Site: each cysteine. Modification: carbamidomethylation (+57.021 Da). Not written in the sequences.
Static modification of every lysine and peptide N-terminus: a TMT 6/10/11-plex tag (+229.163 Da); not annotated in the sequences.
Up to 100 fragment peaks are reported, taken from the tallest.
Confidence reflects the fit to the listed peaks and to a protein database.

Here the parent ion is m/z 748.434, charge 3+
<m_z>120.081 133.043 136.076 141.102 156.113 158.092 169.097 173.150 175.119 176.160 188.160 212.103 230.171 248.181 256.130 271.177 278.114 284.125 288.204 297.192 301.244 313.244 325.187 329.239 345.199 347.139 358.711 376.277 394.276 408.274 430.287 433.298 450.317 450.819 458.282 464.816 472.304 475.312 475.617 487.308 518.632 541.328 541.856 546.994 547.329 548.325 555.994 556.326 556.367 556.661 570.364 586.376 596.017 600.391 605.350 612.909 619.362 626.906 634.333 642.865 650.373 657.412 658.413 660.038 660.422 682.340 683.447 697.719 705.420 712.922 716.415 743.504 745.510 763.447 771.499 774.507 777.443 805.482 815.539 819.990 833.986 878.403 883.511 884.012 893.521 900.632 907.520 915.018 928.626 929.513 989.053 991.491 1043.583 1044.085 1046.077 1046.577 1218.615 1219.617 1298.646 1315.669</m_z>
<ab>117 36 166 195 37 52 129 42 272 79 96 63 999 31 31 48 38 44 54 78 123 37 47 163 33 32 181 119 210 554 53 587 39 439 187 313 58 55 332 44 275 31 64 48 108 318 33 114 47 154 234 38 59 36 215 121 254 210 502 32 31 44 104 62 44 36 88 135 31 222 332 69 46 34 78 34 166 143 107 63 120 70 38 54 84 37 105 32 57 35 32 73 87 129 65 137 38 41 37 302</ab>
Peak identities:
ion	m/z
y1+	175.119
y2+	288.204
y5+	634.333
y7+	878.403
y8+	991.491
y11+	1218.615
y12+	1315.669
b1+	329.239
b2+	458.282
b3+	815.539
b3++	408.274
b4+	928.626
b4++	464.816
b6++	541.856
b7++	570.364
b8++	626.906
b9++	683.447
b11++	805.482
y1-NH3+	158.092
y2-NH3+	271.177
y12-NH3+	1298.646
a1+	301.244
a2+	430.287
a4+	900.632
PGG internal	212.103
IPGG internal	325.187
SCV internal	347.139
EKI internal	600.391
imm. C(cam)	133.043
tag ion	230.171
y11+ 13C	1219.617
Candidates, best first:
1. VEKIPGGIIEDSCVLR: 99%
Calculated monoisotopic mass: 2242.2761 Da; Explained intensity: 40%; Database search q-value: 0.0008; Neutral mass: 2242.280 Da

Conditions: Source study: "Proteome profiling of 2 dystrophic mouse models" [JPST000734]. Sampled organism(s): Mus musculus. Cleavage enzyme: trypsin. Which instrument and fragmentation? Q Exactive and HCD.